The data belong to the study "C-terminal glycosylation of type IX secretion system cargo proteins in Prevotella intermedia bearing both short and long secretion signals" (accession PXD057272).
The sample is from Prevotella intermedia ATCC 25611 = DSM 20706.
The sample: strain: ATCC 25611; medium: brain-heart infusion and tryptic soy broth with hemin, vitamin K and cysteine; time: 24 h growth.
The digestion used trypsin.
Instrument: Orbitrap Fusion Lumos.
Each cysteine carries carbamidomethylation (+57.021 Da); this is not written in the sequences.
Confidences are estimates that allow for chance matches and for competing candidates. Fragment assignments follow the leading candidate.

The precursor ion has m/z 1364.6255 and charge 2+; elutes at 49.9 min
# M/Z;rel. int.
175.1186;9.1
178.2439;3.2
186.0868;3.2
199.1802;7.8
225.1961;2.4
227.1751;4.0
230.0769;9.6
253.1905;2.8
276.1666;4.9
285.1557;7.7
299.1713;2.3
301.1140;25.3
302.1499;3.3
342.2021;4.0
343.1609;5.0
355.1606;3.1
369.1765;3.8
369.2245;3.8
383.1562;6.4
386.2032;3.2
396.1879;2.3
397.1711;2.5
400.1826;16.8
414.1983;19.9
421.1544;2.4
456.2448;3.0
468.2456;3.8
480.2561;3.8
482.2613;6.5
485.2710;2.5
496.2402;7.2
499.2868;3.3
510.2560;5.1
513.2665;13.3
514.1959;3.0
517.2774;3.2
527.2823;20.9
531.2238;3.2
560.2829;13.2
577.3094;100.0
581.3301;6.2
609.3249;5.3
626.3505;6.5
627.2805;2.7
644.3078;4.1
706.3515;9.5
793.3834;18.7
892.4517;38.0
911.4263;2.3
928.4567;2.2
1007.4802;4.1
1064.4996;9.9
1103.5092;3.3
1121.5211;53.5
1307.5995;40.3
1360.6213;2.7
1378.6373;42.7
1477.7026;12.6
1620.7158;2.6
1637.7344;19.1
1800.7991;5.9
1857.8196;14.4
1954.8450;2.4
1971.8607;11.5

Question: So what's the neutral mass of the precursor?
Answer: The m/z less the proton mass (1.00728), all multiplied by 2, is 2727.236 Da.

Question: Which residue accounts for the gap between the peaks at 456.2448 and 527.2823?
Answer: Gap 71.0375: alanine (A), residue mass 71.0371.

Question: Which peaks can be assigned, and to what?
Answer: 175.1186 is y1 +R, 276.1666 is y2 +T, 480.2561 is y4 +GF, 577.3094 is y5 +P, 706.3515 is y6 +E, 793.3834 is y7 +S, 892.4517 is y8 +V, 1007.4802 is y9 +D, 1064.4996 is y10 +G, 1121.5211 is y11 +G, 1307.5995 is y12 +W, 1378.6373 is y13 +A, 1477.7026 is y14 +V, 1637.7344 is y15 +C, 1800.7991 is y16 +Y, 1857.8196 is y17 +G, 1971.8607 is y18 +N, 227.1751 is b2 +II, 342.2021 is b3 +D, 456.2448 is b4 +N, 527.2823 is b5 +A, 626.3505 is b6 +V, 928.4567 is b9 +MNG, 560.2829 is y5-NH3, 1103.5092 is y11-H2O, 1360.6213 is y13-H2O, 1620.7158 is y15-NH3, 1954.8450 is y18-NH3, 510.2560 is b5-NH3, 609.3249 is b6-NH3, 911.4263 is b9-NH3, 199.1802 is a2, 499.2868 is a5, 186.0868 is int(NA), 230.0769 is int(DN), 285.1557 is int(NAV), 301.1140 is int(DNA), 302.1499 is int(PGF), 343.1609 is int(IDN), 400.1826 is int(DNAV), 414.1983 is int(IDNA)

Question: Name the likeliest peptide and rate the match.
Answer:
* IIDNAVMNGYCVAWGGDVSEPGFTR | 99%